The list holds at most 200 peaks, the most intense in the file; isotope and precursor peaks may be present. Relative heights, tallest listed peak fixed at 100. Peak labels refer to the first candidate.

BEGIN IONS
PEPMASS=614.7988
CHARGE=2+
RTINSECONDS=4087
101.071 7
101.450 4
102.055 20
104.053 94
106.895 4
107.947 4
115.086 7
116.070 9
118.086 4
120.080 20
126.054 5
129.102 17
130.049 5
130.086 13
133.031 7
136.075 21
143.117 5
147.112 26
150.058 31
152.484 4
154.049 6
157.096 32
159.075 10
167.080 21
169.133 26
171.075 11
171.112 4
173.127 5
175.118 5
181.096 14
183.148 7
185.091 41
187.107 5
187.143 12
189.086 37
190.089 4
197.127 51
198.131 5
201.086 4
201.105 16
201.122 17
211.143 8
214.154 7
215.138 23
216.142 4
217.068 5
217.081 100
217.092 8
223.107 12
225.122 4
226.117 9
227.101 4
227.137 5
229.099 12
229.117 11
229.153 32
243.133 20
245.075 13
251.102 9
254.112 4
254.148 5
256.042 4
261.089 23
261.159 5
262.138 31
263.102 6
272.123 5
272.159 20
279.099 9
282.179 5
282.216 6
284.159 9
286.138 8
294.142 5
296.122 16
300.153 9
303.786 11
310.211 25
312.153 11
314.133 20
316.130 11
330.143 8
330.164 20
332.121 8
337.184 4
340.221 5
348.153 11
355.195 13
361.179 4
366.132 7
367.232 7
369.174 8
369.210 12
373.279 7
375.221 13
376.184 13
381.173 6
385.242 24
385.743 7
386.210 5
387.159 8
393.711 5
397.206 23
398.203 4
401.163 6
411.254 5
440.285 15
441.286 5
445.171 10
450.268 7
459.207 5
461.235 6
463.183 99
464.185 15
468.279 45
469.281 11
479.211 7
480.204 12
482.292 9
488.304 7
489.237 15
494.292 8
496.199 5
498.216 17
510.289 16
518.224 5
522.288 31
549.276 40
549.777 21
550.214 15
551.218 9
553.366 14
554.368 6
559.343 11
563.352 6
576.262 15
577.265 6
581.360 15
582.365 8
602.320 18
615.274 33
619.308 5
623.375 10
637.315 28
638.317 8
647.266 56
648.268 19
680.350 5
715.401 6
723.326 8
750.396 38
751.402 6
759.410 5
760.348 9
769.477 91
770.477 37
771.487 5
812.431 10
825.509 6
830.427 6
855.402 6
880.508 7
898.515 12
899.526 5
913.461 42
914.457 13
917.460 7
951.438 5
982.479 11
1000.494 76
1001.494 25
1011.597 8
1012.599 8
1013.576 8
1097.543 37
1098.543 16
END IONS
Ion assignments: 147.11 = y1 +K; 262.14 = y2 +D; 375.22 = y3 +L; 522.29 = y4 +F; 637.32 = y5 +D; 750.40 = y6 +L; 913.46 = y7 +Y; 1000.49 = y8 +S; 1097.54 = y9 +P; 549.28 = y9++; 229.10 = b2 +MP; 316.13 = b3 +S; 129.10 = y1-H2O; 130.09 = y1-NH3; 619.31 = y5-H2O; 982.48 = y8-H2O; 201.11 = a2; 330.14 = int. PSY-H2O; 348.15 = int. PSY; 376.18 = int. LDF; 461.24 = int. PSYL; 479.21 = int. SYLD; 576.26 = int. PSYLD; 723.33 = int. PSYLDF; 104.05 = Imm-M; 120.08 = Imm-F; 136.08 = Imm-Y; 549.78 = y9++ M+1; 577.27 = int. PSYLD M+1; 638.32 = y5 M+1; 751.40 = y6 M+1; 914.46 = y7 M+1; 1001.49 = y8 M+1; 1098.54 = y9 M+1
Proposed sequence: MPSYLDFLDK [99%]
Formula: C57H85N11O17S
Bond coverage: 9 of 9
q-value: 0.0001
Peptide ends: one end was not made by the enzyme

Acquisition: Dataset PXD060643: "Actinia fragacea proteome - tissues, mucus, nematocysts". This sample is of Actinia fragacea origin. Sample details: extract: SDT buffer protein extract, trypsin digest. Cleavage enzyme: trypsin. Fragmentation was carried out by HCD, with Q Exactive HF as the instrument.